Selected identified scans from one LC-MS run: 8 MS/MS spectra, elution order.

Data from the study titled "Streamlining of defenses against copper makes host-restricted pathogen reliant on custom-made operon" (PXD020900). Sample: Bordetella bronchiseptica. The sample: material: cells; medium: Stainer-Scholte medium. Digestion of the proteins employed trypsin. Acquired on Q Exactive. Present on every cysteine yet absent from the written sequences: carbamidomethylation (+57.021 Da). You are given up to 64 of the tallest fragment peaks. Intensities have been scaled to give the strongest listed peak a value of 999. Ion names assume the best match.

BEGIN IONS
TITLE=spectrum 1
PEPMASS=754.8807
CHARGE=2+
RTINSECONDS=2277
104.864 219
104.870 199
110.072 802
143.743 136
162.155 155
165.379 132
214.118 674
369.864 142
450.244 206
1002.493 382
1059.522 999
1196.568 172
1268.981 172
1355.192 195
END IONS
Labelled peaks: 1002.49 is y11, 1059.52 is y12, 1196.57 is y13, 214.12 is b2, 450.24 is b4, 110.07 is Imm-H
First choice: VNVHGGGETGQAGAVR, probability 0.90
Calculated mass: 1507.7492 Da

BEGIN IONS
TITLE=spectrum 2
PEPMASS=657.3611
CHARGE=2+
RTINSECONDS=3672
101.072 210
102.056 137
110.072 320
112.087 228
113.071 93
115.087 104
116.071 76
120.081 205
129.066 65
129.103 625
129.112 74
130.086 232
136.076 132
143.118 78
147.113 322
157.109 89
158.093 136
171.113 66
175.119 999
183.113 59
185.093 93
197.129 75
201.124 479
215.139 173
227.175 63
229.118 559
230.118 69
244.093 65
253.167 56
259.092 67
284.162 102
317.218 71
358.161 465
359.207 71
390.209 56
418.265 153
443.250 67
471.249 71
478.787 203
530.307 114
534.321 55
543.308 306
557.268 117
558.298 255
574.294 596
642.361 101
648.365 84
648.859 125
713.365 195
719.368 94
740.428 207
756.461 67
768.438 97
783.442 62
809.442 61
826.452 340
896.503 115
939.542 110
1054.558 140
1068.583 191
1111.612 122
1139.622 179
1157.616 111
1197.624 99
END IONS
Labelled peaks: 175.12 is y1, 390.21 is y3, 574.29 is y5, 478.79 is y8++, 543.31 is y9++, 229.12 is b2, 358.16 is b3, 471.25 is b4, 740.43 is b6, 157.11 is y1-H2O, 158.09 is y1-NH3, 557.27 is y5-NH3, 713.37 is y6-NH3, 826.45 is y7-NH3, 939.54 is y8-NH3, 1068.58 is y9-NH3, 1197.62 is y10-NH3, 201.12 is a2, 443.25 is a4, 648.37 is p-H2O++, 648.86 is p-NH3++, 185.09 is int PS, 227.18 is int IL, 259.09 is int EE, 101.07 is Imm-Q, 102.06 is Imm-E, 112.09 is Imm-R-NH3, 129.11 is Imm-R
First choice: VEEILRPSSQR, probability 0.99
Calculated mass: 1312.7099 Da

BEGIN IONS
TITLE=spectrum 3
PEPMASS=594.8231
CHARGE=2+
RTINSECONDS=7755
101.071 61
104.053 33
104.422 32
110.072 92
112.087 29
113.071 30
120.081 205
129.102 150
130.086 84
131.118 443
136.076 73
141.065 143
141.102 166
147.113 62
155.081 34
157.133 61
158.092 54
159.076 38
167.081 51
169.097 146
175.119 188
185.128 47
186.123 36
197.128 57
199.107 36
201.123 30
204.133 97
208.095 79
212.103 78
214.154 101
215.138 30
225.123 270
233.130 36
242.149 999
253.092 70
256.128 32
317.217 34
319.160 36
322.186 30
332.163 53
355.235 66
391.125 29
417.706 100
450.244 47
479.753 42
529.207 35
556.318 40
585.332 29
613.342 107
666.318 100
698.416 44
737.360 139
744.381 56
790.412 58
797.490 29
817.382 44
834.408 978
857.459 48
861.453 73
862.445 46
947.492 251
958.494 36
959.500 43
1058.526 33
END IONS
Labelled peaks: 175.12 is y1, 322.19 is y2, 450.24 is y3, 666.32 is y5, 737.36 is y6, 834.41 is y7, 417.71 is y7++, 947.49 is y8, 242.15 is b2, 355.24 is b3, 158.09 is y1-NH3, 817.38 is y7-NH3, 1058.53 is y9-NH3, 225.12 is b2-NH3, 214.15 is a2, 141.10 is int PA-CO, 169.10 is int PA, 256.13 is int PAS, 101.07 is Imm-Q, 112.09 is Imm-R-NH3, 120.08 is Imm-F
First choice: LQLPASEQFR, probability 0.99
Calculated mass: 1187.6299 Da
Probable co-eluting peptide: GTAPAMNDLLGK, charge 2, m/z 594.31; its peaks: 147.11 is y1, 159.08 is b2, 204.13 is y2, 317.22 is y3, 790.41 is y7, 861.45 is y8, 958.49 is y9

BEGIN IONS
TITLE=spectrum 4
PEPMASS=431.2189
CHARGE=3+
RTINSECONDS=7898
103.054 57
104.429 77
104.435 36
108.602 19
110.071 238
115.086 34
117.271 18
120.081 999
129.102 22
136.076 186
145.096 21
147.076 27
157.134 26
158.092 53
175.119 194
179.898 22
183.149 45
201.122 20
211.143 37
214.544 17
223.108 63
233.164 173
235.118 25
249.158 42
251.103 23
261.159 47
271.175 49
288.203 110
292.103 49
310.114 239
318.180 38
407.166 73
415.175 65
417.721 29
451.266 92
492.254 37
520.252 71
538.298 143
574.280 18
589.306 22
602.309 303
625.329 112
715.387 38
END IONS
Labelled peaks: 175.12 is y1, 288.20 is y2, 451.27 is y3, 538.30 is y4, 625.33 is y5, 310.11 is b3, 407.17 is b4, 520.25 is b5, 158.09 is y1-NH3, 271.18 is y2-NH3, 292.10 is b3-H2O, 492.25 is a5, 183.15 is int PL-CO, 211.14 is int PL, 223.11 is int SY-CO, 233.16 is int LF-CO, 235.12 is int HP, 251.10 is int SY, 261.16 is int LF, 110.07 is Imm-H, 120.08 is Imm-F, 136.08 is Imm-Y
First choice: DGHPLFSSYIR, probability 0.99
Calculated mass: 1290.6357 Da

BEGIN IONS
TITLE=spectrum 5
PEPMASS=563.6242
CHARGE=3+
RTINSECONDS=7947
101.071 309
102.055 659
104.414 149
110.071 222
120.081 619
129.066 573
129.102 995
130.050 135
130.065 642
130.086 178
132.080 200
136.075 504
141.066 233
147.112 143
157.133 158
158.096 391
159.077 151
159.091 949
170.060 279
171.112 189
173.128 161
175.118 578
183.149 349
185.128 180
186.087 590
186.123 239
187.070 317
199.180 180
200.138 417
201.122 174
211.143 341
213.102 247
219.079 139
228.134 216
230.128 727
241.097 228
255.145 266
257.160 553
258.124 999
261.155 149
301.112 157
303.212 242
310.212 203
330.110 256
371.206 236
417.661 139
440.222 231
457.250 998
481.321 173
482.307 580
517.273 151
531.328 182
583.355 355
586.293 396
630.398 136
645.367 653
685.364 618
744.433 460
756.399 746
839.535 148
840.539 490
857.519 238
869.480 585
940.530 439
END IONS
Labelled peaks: 147.11 is y1, 303.21 is y2, 531.33 is y4, 645.37 is y5, 744.43 is y6, 857.52 is y7, 129.07 is b2, 129.10 is y1-H2O, 130.09 is y1-NH3, 257.16 is y4-H2O++, 101.07 is a2, 102.06 is Imm-E
First choice: AGENIEAM[Oxidation]IVNIDRK, probability 0.90
Calculated mass: 1687.8563 Da

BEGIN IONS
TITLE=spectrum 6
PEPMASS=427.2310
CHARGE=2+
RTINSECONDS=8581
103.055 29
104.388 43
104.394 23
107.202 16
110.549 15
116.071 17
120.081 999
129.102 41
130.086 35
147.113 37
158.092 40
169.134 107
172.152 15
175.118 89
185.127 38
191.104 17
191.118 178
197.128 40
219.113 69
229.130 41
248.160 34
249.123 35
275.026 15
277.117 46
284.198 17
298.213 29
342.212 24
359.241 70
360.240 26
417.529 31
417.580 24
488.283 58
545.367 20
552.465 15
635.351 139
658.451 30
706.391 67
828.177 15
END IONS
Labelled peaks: 175.12 is y1, 359.24 is y3, 488.28 is y4, 635.35 is y5, 706.39 is y6, 219.11 is b2, 158.09 is y1-NH3, 229.13 is y2-NH3, 342.21 is y3-NH3, 191.12 is a2, 185.13 is int LA, 249.12 is int FE-CO, 277.12 is int FE, 120.08 is Imm-F
First choice: FAFELAR, probability 0.99
Calculated mass: 852.4494 Da

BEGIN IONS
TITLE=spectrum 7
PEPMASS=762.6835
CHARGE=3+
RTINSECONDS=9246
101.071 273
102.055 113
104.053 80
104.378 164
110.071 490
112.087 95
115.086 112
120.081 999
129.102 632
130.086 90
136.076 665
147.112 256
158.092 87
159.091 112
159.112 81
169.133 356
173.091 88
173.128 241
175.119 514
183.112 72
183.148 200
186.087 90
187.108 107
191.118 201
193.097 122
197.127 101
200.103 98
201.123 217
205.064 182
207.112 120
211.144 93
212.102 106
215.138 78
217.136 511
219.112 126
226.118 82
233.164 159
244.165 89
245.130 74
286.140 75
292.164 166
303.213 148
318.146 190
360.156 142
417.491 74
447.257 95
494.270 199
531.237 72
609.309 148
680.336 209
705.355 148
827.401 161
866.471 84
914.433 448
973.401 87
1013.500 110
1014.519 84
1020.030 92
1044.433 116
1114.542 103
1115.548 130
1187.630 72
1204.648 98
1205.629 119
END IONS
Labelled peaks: 175.12 is y1, 494.27 is y4, 680.34 is y6, 827.40 is y7, 914.43 is y8, 1013.50 is y9, 1114.54 is y10, 219.11 is b2, 973.40 is b9, 1044.43 is b10, 158.09 is y1-NH3, 191.12 is a2, 159.11 is int VS-CO, 173.13 is int TV-CO, 183.11 is int TV-H2O, 187.11 is int VS, 200.10 is int QA, 201.12 is int TV, 101.07 is Imm-Q, 102.06 is Imm-E, 110.07 is Imm-H, 112.09 is Imm-R-NH3, 120.08 is Imm-F, 136.08 is Imm-Y, 1115.55 is y10 13C
First choice: FASTHDGEQAQTVSFADYVGR, probability 0.99
Calculated mass: 2285.0349 Da

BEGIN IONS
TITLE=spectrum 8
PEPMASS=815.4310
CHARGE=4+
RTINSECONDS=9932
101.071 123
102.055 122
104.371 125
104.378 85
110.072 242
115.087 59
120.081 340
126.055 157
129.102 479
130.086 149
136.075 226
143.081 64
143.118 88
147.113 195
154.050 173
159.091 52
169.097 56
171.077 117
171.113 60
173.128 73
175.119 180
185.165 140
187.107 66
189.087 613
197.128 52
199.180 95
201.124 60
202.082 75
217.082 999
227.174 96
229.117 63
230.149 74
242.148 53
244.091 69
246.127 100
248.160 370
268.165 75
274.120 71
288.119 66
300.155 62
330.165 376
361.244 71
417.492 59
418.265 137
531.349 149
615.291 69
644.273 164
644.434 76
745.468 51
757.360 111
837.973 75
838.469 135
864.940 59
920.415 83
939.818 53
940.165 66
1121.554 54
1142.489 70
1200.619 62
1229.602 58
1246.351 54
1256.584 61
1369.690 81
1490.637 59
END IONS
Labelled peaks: 147.11 is y1, 248.16 is y2, 361.24 is y3, 418.27 is y4, 531.35 is y5, 644.43 is y6, 837.97 is y15++, 217.08 is b2, 330.17 is b3, 129.10 is y1-H2O, 130.09 is y1-NH3, 230.15 is y2-H2O, 201.12 is y4-NH3++, 189.09 is a2, 143.12 is int VA-CO, 169.10 is int PA, 171.11 is int VA, 199.18 is int LL-CO, 227.17 is int LL, 244.09 is int NE, 300.16 is int VAE, 102.06 is Imm-E, 136.08 is Imm-Y, 838.47 is y15++ 13C
First choice: SELLNENDRVVAEDKRPASYDNVLLGITK, probability 0.90
Calculated mass: 3257.6892 Da